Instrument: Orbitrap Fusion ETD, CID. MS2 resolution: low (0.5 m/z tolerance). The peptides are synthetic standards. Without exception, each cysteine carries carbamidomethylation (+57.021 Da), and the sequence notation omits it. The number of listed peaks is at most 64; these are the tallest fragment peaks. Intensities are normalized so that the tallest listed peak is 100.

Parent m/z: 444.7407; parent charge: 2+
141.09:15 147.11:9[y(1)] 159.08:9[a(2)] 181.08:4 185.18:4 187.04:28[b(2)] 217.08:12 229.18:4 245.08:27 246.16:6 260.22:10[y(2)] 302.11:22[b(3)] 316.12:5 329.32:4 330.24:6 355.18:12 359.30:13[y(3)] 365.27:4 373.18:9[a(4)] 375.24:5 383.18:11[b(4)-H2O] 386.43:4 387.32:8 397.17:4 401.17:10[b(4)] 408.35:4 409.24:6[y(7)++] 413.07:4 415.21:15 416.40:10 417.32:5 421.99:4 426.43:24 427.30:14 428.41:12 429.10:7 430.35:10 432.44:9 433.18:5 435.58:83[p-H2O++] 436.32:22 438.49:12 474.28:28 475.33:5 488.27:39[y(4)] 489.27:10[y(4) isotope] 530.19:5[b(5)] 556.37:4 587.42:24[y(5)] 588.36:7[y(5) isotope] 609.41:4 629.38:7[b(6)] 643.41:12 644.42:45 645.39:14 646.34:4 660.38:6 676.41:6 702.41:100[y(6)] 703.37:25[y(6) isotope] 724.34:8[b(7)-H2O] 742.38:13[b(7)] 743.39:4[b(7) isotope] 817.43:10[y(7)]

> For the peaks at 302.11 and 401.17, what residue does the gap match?
The peaks are 99.06 apart, matching valine (V) with residue mass 99.07.

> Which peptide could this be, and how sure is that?
- ADDVEVLK (prob. 99%)

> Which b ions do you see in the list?
b2, b3, b4, b5, b6 and b7.

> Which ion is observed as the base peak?
The ion y(6) accounts for m/z 702.41: the last 6 residues (DVEVLK), charge 1+.

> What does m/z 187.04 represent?
m/z 187.04 = b(2); the first 2 residues (AD), charge 1+.

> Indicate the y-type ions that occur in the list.
y1, y2, y3, y4, y5, y6 and y7.